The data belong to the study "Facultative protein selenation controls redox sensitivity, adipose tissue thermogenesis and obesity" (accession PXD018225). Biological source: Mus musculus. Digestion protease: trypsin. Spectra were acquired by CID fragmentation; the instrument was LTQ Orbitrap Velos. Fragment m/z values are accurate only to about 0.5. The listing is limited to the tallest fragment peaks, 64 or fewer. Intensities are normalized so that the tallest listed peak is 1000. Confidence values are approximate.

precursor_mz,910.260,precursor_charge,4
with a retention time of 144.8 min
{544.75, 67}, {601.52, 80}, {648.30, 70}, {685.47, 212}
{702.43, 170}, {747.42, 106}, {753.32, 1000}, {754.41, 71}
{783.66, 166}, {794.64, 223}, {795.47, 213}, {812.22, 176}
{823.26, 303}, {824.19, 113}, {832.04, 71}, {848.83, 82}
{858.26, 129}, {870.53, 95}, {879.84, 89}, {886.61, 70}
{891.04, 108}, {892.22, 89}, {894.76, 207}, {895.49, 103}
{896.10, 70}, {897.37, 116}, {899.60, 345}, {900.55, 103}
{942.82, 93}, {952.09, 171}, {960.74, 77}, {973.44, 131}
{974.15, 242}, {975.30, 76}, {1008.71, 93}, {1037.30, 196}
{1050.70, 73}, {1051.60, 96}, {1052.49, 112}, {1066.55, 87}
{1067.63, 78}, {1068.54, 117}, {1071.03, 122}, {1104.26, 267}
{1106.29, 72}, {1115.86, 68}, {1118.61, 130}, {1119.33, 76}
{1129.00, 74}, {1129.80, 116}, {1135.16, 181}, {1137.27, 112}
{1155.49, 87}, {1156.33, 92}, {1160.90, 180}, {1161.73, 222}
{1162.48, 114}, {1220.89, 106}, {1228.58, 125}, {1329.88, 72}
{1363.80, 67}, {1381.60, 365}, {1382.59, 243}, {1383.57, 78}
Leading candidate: no confident match
Neutral mass: 3637.011 Da